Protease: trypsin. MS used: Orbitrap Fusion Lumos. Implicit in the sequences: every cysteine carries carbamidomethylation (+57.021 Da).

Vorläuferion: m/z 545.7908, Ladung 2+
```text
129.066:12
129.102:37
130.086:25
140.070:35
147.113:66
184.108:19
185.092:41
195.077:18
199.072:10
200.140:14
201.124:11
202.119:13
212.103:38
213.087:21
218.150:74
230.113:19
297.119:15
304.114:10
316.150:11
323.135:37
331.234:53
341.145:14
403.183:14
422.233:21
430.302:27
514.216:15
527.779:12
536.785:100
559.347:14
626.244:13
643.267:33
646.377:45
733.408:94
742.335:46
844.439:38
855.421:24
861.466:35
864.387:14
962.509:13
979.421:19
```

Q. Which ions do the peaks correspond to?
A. 147.11: y1 +K, 218.15: y2 +A, 331.23: y3 +L, 430.30: y4 +V, 559.35: y5 +E, 646.38: y6 +S, 733.41: y7 +S, 861.47: y8 +Q, 962.51: y9 +T, 230.11: b2 +QT, 129.10: y1-H2O, 130.09: y1-NH3, 200.14: y2-H2O, 201.12: y2-NH3, 844.44: y8-NH3, 422.23: y8-H2O(2+), 212.10: b2-H2O, 213.09: b2-NH3, 341.15: b3-NH3, 643.27: b6-H2O, 742.34: b7-H2O, 855.42: b8-H2O, 202.12: a2, 536.79: precursor-H2O(2+), 304.11: int(SSE), 316.15: int(SEV), 403.18: int(SSEV)

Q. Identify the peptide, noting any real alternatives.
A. QTQSSEVLAK (0.99)